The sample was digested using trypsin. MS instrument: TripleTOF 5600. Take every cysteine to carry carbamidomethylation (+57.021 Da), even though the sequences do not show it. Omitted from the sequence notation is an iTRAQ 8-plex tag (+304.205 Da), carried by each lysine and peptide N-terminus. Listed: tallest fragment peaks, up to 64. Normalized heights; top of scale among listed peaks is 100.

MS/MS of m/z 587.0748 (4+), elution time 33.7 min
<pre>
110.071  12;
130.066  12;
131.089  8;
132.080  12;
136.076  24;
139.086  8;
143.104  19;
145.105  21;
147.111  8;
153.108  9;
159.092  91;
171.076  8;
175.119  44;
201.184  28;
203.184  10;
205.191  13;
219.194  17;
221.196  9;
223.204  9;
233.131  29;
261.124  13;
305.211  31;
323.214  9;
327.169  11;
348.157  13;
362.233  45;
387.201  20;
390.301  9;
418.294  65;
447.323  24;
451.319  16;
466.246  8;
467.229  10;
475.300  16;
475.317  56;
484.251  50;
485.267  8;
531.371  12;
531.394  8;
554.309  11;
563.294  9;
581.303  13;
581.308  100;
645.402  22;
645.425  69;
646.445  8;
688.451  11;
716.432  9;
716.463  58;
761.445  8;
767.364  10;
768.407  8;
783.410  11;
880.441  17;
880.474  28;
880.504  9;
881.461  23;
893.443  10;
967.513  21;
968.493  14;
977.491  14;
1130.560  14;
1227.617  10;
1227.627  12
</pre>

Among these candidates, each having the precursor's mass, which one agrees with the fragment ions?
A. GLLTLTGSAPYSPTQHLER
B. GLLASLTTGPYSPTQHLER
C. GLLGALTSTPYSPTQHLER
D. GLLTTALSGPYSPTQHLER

(C)
Matched ions (b and y): 10 for A, 10 for B, 12 for C and 10 for D.

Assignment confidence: high, 99%
Fragment matches:
175.119,y1
554.309,y4
783.410,y6
880.474,y7
967.513,y8
484.251,y8++
1130.560,y9
1227.617,y10
362.233,b1
475.317,b2
645.425,b4
716.463,b5
447.323,a2
327.169,internal PTQ
348.157,internal PYS
110.071,imm H
136.076,imm Y
305.211,whole tag